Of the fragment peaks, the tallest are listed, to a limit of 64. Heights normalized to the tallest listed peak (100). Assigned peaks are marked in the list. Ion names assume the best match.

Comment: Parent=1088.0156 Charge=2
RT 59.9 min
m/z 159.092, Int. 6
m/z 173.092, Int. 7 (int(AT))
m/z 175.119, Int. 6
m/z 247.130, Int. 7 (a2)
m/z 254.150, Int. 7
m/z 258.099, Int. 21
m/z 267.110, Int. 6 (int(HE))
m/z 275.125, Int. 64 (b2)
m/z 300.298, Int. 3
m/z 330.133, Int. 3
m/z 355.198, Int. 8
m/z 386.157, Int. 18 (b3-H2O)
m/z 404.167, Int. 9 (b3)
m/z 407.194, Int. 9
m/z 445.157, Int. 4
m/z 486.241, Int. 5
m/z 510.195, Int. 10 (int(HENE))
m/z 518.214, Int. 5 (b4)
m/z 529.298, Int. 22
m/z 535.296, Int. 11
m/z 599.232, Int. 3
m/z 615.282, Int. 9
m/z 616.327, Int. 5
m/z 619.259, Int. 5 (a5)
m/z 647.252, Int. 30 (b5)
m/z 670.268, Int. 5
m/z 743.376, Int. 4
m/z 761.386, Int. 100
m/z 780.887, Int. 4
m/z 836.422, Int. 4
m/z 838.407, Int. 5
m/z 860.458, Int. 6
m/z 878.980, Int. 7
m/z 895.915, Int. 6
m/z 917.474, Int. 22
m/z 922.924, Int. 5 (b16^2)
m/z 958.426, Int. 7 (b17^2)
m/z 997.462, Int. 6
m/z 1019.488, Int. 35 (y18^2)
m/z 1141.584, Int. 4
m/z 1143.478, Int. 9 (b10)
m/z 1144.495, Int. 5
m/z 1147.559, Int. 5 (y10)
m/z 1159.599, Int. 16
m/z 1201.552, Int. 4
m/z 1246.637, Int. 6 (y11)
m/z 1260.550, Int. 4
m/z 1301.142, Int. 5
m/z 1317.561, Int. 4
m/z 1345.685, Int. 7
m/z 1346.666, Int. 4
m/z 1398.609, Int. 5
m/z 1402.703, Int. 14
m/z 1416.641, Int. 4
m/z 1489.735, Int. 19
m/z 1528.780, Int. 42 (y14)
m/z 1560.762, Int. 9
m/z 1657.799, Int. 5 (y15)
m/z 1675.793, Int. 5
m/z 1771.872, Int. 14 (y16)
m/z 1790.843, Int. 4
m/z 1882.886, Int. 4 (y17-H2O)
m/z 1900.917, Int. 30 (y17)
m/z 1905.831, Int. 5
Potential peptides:
* HHENEPANVDEATRLMAQL [near certain]
Modifications: none
Precursor error: -0.4 ppm
Matched intensity: 44%
Source protein: Ribosomal biogenesis factor (Rbis, Q0VG62)
Precursor neutral mass: 2174.017 Da
Order not fixed by the main ion series: P6-N8, E11-M16, Q18-L19

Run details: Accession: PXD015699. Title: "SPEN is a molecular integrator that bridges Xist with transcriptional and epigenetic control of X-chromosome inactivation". organism=Mus musculus. The sample: material: nuclear extract; extract: GFP-trap immunoprecipitate. The peptides come from proteins digested with trypsin. MS instrument: Q Exactive HF-X | fragmentation: HCD.